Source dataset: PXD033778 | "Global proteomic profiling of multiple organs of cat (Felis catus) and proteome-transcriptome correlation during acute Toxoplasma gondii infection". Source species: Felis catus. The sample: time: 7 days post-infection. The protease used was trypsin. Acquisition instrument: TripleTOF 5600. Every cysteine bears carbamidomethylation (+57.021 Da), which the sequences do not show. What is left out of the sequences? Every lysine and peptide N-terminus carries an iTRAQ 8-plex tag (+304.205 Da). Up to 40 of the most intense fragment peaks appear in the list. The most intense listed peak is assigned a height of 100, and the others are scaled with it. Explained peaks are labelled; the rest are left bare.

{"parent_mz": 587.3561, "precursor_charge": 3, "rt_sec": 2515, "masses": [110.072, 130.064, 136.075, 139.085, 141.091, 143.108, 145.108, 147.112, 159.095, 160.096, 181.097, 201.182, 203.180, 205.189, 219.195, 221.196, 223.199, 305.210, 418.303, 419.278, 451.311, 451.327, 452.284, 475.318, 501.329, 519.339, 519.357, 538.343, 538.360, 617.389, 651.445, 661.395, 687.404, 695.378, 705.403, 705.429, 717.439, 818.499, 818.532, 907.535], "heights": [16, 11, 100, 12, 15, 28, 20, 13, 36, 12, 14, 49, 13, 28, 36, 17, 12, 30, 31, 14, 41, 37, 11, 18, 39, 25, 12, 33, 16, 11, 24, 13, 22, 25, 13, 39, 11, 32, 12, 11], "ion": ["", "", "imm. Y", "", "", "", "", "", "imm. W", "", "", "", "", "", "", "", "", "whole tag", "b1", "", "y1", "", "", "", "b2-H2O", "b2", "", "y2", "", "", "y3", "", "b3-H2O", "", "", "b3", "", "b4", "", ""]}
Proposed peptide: LTWLYQLSK
Confidence: 0.99
Runners-up: nothing close
Chemical formula: C70[13C]14H134N18[15N]2O20
Theoretical neutral mass: 1759.0494 Da
Mass error: -1.6 ppm
Bond coverage: 7 of 8
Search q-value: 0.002
From protein: Cullin family profile domain-containing protein (CUL1, A0ABI7ZM08)
Species: Felis catus
Order not fixed by the main ion series: Y5-Q6